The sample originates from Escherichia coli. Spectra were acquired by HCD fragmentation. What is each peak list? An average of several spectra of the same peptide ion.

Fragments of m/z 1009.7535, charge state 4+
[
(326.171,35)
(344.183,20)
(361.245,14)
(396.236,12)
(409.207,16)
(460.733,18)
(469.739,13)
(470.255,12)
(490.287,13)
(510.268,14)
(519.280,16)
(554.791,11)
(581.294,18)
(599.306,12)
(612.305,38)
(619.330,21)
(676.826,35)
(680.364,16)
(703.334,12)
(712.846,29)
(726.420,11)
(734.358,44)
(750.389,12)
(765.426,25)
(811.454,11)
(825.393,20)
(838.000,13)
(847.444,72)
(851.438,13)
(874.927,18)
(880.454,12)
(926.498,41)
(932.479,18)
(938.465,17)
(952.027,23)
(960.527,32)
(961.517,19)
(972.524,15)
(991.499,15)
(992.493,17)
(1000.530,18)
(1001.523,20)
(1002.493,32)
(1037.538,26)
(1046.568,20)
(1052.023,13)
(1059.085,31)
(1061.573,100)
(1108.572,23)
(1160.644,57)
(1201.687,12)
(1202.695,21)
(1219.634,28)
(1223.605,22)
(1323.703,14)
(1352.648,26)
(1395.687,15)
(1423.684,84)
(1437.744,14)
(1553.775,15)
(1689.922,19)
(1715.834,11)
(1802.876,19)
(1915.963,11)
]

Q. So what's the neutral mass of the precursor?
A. With 1.00728 as the proton mass, (m/z − 1.00728) × 4 = 4034.985 Da.

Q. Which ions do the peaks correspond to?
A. 361.245 -> y3 +TLK | 490.287 -> y4 +E | 619.330 -> y5 +E | 734.358 -> y6 +D | 847.444 -> y7 +L | 960.527 -> y8 +I | 1061.573 -> y9 +T | 1160.644 -> y10 +V | 1323.703 -> y11 +Y | 1437.744 -> y12 +N | 1715.834 -> y14 +YD | 1802.876 -> y15 +S | 1915.963 -> y16 +I | 396.236 -> b4 | 750.389 -> b7 +PQE | 851.438 -> b8 +T | 938.465 -> b9 +S | 469.739 -> b9++ | 1037.538 -> b10 +V | 1108.572 -> b11 +A | 554.791 -> b11++ | 1223.605 -> b12 +D | 612.305 -> b12++ | 1352.648 -> b13 +E | 676.826 -> b13++ | 1423.684 -> b14 +A | 825.393 -> b16++ +PE | 874.927 -> b17++ +V | 460.733 -> b9-H2O++ | 510.268 -> b10-H2O++ | 703.334 -> b14-H2O++ | 1002.493 -> b20-H2O++ | 1052.023 -> b21-H2O++ | 1395.687 -> a14 | 326.171 -> internal PEV | 344.183 -> internal ETL | 599.306 -> internal PEVTAT | 961.517 -> y8 iso1

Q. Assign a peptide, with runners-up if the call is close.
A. PAARPQETSVADEAPEVTATVISYDNYVTILDEETLK (very high)

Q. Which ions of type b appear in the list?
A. b4, b7, b8, b9, b10, b11, b12, b13, b14, b16 and b17.

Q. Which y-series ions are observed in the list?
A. y3, y4, y5, y6, y7, y8, y9, y10, y11, y12, y14, y15 and y16.

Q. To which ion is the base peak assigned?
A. The identity of the m/z 1061.573 peak is y9: the last 9 residues (TILDEETLK), charge 1+.